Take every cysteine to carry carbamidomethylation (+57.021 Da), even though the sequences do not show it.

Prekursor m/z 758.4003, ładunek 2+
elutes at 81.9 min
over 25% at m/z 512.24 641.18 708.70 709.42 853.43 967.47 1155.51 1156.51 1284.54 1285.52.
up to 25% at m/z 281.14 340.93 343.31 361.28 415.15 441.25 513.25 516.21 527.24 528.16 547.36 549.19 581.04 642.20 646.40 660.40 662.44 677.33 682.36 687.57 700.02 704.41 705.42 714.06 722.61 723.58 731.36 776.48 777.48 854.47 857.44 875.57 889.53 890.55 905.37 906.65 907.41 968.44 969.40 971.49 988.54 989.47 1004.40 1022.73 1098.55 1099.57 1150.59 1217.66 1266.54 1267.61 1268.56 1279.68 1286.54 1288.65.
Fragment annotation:
343.31	b3-18
361.28	b3
441.25	y3
512.24	y4
513.25	y4 M+1
549.19	b5
641.18	y5
642.20	y5 M+1
700.02	y12-18^2+
708.70	y12^2+
776.48	b7
777.48	b7 M+1
853.43	y7
854.47	y7 M+1
857.44	b8-18
875.57	b8
967.47	y8
968.44	y8 M+1
1004.40	b9
1098.55	y9
1155.51	y10
1156.51	y10 M+1
1266.54	y11-18
1267.61	y11-18 M+1
1284.54	y11
1285.52	y11 M+1
Rank 1: VK(+4.03)EGMNIVEAMER(+6.02) (99%)
Mods: a SILAC label on K2 and a heavy SILAC label on R13
Precursor mass error: +2.0 ppm
Backbone bonds with an ion: 10 of 12
Organism: Homo sapiens

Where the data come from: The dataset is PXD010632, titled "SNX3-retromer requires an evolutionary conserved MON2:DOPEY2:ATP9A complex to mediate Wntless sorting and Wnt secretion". Sample origin: Homo sapiens. Experimental condition: strain: RPE-1; material: cell lysate; extract: GFP nanotrap immunoprecipitation; silac channels: GFP (light), GFP-SNX3 (medium), GFP-SNX12 (heavy). Cleavage enzyme: trypsin. The peptide ions were fragmented by CID; the mass spectrometer was LTQ Orbitrap Velos. Fragment masses are of low resolution, good to about 0.5 m/z.